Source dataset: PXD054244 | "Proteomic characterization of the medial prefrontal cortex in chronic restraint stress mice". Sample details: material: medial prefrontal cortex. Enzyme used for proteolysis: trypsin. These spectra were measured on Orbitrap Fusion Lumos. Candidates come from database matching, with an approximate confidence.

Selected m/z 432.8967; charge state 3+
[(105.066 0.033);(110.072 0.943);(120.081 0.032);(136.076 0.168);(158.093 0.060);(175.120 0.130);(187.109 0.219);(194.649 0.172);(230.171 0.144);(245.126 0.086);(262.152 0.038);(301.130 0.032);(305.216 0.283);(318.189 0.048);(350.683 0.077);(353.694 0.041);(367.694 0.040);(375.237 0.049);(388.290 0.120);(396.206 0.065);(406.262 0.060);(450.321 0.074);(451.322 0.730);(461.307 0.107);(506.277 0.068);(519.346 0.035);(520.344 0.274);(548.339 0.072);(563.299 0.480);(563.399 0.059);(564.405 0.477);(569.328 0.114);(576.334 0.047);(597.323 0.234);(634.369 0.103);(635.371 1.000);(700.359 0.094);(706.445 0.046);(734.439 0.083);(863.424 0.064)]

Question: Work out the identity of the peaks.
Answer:
175.120 → y(1) +R
262.152 → y(2) +S
375.237 → y(3) +I
506.277 → y(4) +M
563.299 → y(5) +G
700.359 → y(6) +H
350.683 → y(6)++
863.424 → y(7) +Y
597.323 → b(2) +[TMTpro]-EY
367.694 → b(3)++ +H
396.206 → b(4)++ +G
158.093 → y(1)-NH3
245.126 → y(2)-NH3
406.262 → a(1)
569.328 → a(2)
110.072 → imm. H
136.076 → imm. Y
305.216 → intact tag

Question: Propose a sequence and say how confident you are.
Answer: {"[TMTpro]-EYHGMISR": "very high, 99%"}

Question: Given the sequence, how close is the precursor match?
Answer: m/z (calc) = 432.8945; error = +5.1 ppm.